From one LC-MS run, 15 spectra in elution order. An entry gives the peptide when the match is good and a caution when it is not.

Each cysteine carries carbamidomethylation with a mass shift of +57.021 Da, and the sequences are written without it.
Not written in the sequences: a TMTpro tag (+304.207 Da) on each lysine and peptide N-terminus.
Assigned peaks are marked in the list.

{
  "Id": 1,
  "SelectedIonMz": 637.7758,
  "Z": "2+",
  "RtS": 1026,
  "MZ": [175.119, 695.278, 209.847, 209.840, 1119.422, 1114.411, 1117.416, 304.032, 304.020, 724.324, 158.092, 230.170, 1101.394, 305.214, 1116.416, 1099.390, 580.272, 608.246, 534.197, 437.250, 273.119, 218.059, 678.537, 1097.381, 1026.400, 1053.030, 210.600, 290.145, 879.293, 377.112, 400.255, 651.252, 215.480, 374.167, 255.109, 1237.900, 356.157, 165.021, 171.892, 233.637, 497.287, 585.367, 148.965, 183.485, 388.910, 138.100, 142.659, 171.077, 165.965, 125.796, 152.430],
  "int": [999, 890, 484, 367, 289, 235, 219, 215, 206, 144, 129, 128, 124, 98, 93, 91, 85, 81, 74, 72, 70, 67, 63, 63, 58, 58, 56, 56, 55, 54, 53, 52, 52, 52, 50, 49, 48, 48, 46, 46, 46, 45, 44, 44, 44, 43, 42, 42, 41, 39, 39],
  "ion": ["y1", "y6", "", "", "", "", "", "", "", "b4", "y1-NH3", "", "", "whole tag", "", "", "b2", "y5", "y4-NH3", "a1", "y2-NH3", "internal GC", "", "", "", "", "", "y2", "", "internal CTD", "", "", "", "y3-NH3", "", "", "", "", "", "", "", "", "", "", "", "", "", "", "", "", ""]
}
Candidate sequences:
1. CDSGCTDR: 85%
2. something else: 15%
Mods: only the fixed ones | Calculated monoisotopic mass: 1273.5352 Da | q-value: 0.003 | Observed mass: 1273.537 Da

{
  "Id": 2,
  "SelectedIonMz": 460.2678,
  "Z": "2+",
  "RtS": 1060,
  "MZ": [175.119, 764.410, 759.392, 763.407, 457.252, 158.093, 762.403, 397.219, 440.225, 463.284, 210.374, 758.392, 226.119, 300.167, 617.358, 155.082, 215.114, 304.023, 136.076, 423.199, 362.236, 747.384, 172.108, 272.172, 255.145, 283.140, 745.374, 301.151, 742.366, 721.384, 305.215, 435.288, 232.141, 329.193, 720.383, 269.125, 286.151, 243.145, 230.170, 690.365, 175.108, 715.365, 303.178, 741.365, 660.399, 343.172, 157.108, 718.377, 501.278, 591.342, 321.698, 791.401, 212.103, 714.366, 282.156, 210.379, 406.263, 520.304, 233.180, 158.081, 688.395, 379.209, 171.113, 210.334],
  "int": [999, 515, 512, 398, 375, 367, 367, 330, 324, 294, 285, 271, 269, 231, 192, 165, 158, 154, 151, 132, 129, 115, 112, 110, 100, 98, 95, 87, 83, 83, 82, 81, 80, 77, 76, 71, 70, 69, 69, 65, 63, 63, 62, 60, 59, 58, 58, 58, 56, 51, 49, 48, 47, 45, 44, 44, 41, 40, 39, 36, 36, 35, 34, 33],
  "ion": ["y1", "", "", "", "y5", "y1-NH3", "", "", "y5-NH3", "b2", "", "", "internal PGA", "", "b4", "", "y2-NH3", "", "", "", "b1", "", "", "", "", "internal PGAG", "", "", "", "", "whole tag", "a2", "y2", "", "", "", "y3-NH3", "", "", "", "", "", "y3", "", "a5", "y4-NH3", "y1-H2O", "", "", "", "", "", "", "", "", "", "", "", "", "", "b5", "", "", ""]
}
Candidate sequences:
1. GTPGAGR: 55%
2. something else: 45%
Observed mass: 918.521 Da

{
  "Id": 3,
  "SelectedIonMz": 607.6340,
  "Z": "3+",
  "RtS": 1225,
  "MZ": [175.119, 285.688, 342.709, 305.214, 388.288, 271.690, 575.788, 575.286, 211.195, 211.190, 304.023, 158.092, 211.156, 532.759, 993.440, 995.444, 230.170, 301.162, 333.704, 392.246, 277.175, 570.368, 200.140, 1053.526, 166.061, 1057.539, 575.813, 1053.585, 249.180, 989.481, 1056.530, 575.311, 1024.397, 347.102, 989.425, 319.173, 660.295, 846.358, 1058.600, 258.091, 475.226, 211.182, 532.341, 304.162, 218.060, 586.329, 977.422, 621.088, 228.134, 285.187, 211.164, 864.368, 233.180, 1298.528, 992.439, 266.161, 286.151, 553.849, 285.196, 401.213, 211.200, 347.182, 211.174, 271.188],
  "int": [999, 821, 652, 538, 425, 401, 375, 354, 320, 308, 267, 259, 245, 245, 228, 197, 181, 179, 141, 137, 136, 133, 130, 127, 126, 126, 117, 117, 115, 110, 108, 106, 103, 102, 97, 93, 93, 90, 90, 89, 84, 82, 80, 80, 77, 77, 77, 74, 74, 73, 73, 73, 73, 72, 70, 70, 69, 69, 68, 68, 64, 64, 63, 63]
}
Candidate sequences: unidentified
Observed mass: 1819.880 Da

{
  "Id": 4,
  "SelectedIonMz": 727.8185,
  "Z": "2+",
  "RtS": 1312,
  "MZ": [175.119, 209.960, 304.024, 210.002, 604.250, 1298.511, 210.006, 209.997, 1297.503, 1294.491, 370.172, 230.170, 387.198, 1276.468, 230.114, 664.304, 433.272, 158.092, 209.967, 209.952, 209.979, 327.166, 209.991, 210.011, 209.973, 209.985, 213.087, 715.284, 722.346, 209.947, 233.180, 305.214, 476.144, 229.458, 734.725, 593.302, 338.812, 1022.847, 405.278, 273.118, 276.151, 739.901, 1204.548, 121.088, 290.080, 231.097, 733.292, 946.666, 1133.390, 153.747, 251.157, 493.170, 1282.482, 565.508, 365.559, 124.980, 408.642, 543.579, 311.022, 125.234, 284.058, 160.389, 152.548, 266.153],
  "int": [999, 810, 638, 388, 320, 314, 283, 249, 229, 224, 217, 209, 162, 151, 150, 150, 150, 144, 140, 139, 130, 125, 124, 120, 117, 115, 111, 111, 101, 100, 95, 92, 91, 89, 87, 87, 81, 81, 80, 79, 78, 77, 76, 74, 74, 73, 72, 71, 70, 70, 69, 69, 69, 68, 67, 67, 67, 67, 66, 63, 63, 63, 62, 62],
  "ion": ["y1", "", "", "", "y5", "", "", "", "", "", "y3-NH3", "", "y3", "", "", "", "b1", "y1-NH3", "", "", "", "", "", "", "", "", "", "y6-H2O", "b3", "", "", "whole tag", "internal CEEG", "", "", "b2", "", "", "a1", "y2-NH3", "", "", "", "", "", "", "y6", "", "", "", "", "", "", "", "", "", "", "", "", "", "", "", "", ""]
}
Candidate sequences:
1. QCEEGCPDR: 85%
2. something else: 15%
Mods: only the fixed ones | Calculated monoisotopic mass: 1453.6251 Da | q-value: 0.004 | Observed mass: 1453.622 Da

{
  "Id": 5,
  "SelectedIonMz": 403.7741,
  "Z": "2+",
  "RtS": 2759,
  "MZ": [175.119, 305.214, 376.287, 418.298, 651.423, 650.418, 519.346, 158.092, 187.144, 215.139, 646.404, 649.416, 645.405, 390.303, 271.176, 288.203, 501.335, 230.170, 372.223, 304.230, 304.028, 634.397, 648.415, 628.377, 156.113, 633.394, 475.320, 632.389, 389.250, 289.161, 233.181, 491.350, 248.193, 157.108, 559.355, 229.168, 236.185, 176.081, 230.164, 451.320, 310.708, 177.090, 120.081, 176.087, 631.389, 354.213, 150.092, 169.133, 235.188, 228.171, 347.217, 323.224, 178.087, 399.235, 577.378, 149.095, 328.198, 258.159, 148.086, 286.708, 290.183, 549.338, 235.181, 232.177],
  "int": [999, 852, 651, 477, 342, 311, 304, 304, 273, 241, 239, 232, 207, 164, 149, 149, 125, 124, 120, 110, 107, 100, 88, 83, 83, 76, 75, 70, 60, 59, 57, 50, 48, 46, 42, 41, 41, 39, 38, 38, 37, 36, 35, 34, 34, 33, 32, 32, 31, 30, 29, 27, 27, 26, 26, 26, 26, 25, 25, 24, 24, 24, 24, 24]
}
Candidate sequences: unidentified
Observed mass: 805.534 Da

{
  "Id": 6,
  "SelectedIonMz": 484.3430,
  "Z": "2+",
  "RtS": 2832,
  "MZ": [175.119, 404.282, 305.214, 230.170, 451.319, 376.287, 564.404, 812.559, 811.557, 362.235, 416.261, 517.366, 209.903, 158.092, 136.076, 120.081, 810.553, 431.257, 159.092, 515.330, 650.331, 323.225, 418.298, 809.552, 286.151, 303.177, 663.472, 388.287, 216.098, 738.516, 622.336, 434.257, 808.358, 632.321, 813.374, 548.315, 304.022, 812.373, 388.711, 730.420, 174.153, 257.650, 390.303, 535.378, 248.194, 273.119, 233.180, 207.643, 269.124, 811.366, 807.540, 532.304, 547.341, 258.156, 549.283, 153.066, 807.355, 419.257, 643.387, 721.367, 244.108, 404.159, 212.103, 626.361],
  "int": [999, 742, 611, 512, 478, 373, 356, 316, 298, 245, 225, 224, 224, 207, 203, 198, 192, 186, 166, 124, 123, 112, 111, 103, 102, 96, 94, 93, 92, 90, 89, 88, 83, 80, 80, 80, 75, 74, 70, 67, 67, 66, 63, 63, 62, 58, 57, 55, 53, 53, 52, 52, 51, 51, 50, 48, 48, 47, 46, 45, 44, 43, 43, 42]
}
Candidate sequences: unidentified
Observed mass: 966.671 Da

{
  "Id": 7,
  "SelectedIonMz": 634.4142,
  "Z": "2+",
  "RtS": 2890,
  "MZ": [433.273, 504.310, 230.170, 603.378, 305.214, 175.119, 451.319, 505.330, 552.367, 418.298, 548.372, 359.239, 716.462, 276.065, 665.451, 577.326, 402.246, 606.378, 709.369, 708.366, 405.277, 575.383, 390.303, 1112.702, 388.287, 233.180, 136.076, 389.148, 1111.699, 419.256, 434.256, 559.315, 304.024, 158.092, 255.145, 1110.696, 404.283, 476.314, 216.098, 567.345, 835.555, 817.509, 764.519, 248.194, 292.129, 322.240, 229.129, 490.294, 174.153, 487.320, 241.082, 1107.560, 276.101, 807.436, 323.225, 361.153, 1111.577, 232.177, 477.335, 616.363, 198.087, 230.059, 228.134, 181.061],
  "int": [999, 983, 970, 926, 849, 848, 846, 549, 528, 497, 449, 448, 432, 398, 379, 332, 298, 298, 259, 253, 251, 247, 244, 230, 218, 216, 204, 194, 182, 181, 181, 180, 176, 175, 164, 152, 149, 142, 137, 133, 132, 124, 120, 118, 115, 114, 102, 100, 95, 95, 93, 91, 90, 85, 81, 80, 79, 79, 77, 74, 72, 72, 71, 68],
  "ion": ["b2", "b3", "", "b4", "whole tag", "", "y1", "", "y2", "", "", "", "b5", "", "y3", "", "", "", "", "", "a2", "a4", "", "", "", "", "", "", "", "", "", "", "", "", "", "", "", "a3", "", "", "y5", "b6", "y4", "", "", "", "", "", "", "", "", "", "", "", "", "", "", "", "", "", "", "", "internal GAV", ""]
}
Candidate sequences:
1. AGAVLTK: 25%
2. AGVALTK: 15%
3. something else: 60%
These differ by one swap of neighbours.
Observed mass: 1266.814 Da

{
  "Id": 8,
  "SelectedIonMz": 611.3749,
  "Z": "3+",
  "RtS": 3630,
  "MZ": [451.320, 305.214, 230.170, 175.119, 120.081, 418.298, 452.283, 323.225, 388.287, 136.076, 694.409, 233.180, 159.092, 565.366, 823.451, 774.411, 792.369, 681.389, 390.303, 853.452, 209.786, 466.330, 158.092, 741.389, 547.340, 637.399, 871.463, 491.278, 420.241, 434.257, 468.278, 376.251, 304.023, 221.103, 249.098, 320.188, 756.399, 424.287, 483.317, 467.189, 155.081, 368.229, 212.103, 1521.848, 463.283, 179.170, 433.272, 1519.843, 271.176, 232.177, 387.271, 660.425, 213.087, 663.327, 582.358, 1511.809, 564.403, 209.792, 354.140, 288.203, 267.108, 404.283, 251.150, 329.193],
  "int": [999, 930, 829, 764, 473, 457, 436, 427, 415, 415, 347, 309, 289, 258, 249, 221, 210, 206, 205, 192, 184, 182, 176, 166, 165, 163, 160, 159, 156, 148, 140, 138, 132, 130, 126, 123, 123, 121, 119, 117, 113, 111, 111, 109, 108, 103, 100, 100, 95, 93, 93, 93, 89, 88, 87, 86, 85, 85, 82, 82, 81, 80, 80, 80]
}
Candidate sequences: unknown
Observed mass: 1831.103 Da

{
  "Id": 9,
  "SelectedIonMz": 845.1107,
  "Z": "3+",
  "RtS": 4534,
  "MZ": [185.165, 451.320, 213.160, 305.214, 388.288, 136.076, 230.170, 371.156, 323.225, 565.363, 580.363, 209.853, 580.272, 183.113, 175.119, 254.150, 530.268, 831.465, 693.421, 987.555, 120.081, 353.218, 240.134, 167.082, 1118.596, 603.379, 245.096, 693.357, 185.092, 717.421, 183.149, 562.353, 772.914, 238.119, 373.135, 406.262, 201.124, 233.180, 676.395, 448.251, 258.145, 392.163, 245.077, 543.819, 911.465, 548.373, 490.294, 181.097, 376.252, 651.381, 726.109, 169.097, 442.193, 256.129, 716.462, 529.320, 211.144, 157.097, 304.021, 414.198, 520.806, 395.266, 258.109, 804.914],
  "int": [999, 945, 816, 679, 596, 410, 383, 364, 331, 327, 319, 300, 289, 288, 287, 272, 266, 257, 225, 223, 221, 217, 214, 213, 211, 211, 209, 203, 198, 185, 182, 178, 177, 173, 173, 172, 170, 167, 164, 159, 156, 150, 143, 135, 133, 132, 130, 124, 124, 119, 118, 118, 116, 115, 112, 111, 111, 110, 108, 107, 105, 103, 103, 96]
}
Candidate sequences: unassigned
Observed mass: 2532.310 Da

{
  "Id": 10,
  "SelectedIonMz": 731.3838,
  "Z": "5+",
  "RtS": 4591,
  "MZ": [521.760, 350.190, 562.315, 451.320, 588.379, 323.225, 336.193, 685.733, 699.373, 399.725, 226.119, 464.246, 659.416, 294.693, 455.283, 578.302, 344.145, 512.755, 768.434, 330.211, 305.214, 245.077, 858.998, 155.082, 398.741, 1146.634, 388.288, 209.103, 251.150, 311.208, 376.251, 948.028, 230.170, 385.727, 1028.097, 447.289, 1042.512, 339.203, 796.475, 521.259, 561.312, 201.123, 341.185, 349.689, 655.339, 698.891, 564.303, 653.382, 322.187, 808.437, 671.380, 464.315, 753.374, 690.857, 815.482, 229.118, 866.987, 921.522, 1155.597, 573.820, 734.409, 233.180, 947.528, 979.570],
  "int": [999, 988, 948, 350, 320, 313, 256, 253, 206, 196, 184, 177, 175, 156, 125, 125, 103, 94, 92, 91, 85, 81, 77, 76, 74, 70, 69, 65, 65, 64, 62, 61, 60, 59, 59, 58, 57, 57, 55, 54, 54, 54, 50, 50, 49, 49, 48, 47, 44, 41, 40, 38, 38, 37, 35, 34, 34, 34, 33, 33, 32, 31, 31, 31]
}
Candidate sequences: unknown
Observed mass: 3651.883 Da

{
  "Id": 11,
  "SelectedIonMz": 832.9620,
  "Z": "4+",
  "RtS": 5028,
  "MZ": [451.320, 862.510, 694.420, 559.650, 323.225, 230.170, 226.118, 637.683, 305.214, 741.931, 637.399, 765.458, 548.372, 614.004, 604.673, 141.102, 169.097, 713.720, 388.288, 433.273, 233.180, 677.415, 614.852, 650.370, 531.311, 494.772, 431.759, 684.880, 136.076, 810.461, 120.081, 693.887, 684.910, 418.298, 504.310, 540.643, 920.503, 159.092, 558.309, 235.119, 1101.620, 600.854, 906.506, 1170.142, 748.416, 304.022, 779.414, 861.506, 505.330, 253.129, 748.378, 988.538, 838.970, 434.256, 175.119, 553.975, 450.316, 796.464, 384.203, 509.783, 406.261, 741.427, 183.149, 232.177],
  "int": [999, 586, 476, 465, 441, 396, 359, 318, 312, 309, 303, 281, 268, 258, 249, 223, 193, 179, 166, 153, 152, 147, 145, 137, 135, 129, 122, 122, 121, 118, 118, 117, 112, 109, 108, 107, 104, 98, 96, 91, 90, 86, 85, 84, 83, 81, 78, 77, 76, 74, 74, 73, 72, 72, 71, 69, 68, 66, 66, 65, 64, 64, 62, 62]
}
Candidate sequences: unknown
Observed mass: 3327.819 Da

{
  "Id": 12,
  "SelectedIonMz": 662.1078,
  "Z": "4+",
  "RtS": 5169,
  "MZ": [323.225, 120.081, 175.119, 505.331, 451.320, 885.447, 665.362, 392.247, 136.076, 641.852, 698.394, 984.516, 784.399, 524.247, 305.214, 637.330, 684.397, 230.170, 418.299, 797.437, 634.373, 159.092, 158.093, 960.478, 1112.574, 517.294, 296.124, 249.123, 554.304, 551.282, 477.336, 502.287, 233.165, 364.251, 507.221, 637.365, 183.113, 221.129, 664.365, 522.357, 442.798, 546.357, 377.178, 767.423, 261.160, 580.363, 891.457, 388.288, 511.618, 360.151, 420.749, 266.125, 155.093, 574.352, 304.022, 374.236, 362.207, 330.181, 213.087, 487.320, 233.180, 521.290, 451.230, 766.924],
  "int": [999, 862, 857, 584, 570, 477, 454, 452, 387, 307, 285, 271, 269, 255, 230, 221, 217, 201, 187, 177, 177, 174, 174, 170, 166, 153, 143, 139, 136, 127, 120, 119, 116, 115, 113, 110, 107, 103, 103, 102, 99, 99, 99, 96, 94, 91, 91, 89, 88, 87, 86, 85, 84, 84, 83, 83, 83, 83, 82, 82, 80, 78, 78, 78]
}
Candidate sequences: none found
Observed mass: 2644.402 Da

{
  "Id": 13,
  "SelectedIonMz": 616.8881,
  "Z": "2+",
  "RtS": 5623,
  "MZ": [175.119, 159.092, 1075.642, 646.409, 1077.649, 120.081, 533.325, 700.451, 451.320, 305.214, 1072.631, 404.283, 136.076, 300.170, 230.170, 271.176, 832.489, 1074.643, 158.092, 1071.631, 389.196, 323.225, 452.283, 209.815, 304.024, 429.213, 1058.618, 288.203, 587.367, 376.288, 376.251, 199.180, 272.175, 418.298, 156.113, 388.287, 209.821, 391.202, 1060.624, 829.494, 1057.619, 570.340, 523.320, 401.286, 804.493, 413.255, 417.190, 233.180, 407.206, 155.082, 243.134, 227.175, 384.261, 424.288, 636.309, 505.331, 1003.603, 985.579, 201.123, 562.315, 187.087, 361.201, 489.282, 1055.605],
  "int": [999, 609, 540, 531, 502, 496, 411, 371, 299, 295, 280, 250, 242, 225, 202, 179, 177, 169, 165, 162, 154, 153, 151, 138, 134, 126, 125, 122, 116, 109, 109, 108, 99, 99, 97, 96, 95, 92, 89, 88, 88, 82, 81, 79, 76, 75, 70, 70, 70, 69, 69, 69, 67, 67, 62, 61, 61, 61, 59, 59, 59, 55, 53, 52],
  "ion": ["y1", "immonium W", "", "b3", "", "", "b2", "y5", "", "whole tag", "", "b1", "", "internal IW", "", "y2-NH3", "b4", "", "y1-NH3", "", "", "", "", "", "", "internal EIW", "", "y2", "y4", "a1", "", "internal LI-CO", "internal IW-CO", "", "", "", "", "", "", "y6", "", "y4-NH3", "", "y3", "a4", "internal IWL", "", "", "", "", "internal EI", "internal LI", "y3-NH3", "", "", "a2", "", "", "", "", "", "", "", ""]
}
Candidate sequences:
1. VEIWLIR: 90%
Mods: only the fixed ones | Calculated monoisotopic mass: 1231.7613 Da | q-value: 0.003 | Observed mass: 1231.762 Da

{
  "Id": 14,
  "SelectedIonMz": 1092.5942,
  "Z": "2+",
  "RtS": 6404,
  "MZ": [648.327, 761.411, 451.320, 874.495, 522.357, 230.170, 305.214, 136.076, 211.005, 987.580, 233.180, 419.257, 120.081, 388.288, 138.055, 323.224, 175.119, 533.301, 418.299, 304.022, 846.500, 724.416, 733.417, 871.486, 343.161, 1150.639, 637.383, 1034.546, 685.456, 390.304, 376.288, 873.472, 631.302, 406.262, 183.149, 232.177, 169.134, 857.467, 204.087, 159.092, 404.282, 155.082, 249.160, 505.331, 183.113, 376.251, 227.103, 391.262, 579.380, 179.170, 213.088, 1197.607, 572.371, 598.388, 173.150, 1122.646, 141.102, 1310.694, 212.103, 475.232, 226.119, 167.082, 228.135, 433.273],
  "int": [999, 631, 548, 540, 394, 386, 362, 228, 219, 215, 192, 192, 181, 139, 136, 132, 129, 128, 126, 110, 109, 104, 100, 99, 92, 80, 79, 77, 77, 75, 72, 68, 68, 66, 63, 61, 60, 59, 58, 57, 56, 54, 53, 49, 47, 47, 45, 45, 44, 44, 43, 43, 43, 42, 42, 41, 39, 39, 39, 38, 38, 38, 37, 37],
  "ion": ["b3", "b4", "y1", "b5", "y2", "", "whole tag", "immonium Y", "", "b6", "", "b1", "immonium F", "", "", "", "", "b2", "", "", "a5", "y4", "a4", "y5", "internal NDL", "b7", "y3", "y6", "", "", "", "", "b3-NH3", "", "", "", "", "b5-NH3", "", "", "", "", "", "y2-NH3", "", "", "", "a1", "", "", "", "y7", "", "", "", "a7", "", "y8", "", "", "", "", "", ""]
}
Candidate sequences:
1. NNDLILYYFSDAK: 99%
Mods: only the fixed ones | Calculated monoisotopic mass: 2183.1760 Da | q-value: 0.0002 | Observed mass: 2183.174 Da

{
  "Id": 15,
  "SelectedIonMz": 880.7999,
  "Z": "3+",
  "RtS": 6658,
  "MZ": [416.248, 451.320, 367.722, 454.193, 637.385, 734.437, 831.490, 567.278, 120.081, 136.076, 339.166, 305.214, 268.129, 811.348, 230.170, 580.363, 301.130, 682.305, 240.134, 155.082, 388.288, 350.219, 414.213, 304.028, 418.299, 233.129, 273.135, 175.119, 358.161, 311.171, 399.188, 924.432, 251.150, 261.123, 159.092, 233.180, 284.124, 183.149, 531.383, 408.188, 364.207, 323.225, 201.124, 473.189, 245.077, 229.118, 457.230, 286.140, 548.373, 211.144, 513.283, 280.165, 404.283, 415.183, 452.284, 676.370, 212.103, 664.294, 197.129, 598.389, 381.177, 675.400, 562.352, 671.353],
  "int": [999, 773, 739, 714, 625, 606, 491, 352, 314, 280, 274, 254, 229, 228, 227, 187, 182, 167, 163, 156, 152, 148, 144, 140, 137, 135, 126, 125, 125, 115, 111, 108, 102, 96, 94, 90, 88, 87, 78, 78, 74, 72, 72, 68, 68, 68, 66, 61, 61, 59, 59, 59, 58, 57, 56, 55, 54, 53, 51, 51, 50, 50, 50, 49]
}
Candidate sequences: no confident match
Observed mass: 2639.378 Da

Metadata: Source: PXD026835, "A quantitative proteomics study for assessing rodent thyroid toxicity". The material is from Rattus norvegicus. Tissue lysed in RIPA buffer with inhibitors; SP3 digestion with trypsin; TMTpro 16-plex labelling; two fractions; nano-LC (UltiMate 3000, NanoMate ESI) on Q Exactive HF, top-15 data-dependent acquisition. Recorded for this sample: strain: Wistar (RjHan:WI), male; material: liver; fraction: 2. The digestion used trypsin. Note that the data were acquired on Q Exactive HF with HCD fragmentation.